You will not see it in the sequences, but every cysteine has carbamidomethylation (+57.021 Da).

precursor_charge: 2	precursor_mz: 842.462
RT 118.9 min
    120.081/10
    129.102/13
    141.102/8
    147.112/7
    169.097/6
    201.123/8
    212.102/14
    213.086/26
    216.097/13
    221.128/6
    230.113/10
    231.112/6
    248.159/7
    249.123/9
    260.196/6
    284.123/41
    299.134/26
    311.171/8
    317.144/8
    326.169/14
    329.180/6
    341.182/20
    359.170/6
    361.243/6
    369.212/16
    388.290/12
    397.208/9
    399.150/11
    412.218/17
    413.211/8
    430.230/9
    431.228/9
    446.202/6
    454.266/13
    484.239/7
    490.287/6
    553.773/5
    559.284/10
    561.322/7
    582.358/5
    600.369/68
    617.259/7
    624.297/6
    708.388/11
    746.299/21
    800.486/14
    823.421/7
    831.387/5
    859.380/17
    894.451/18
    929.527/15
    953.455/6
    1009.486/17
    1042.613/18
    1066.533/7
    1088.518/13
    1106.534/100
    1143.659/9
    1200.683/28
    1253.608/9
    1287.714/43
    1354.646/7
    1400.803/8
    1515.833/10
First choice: APDLSGTLESIPDKLK
Est. probability: 99%
Elemental formula: C74H126N18O26
Monoisotopic mass: 1682.9091 Da
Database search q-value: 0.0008
Cleavage: one end was not made by the enzyme
Order not shown by the fragments: A1-P2, S10-I11, P12-D13
Ions assigned: y1-18 = 129.102, a2 = 141.102, y1 = 147.112, b2 = 169.097, y2 = 260.196, b3 = 284.123, internal PDL = 326.169, internal PDK = 341.182, a4 = 369.212, y3 = 388.290, b4 = 397.208, internal IPDK = 454.266, b5 = 484.239, y5-18 = 582.358, y5 = 600.369, b7-18 = 624.297, y7 = 800.486, y8 = 929.527, b10-18 = 953.455, y9 = 1042.613, b11-18 = 1066.533, y10 = 1143.659, y11 = 1200.683, y12 = 1287.714, y13 = 1400.803, y14 = 1515.833

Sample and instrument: Proteins were subjected to digestion with trypsin. Spectrometer: Q Exactive Plus.